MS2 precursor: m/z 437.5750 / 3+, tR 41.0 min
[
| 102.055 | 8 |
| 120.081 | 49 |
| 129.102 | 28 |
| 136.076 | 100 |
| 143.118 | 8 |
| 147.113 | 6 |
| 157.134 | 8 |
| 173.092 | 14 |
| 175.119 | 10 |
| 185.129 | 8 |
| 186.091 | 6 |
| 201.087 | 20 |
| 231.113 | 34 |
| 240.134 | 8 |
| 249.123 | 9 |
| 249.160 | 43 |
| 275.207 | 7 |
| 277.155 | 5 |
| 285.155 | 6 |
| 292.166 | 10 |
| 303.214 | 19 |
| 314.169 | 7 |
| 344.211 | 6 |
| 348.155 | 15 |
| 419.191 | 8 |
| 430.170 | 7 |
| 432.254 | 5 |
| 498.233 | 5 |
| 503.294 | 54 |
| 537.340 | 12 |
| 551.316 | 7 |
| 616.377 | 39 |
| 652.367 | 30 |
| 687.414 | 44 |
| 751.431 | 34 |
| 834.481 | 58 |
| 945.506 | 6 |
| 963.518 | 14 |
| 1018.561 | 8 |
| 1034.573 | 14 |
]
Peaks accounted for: 102.055 -> imm E, 120.081 -> imm F, 136.076 -> imm Y, 157.134 -> internal LA-CO, 173.092 -> internal AE-CO, 175.119 -> y1, 185.129 -> internal LA, 201.087 -> internal AE, 249.160 -> a2, 277.155 -> b2, 303.214 -> y2, 314.169 -> internal LAE, 344.211 -> y6^2+, 348.155 -> internal AEF, 419.191 -> internal AEFA, 432.254 -> y3, 503.294 -> y4, 616.377 -> y5, 687.414 -> y6, 834.481 -> y7, 945.506 -> y8-H2O, 963.518 -> y8
Candidates:
* YLAEFAIAEKR: high, 99%
Modifications: none
Molecular formula: C61H95N15O17
Calculated mass: 1309.7030 Da
Mass error: +0.1 ppm
Intensity explained: 69%
Cleavages seen: 9 of 10
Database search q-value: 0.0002
Species: Candida albicans
Measured neutral mass: 1309.703 Da
Stretches of unproven order: Y1-L2

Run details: Species of origin: Candida albicans. Conditions of this sample: strain: T0; genotype: wild type; material: cells; medium: YPD; time: exponential phase (OD 1.0-1.5). Proteins were subjected to digestion with trypsin. Mass spectrometer used: Q Exactive.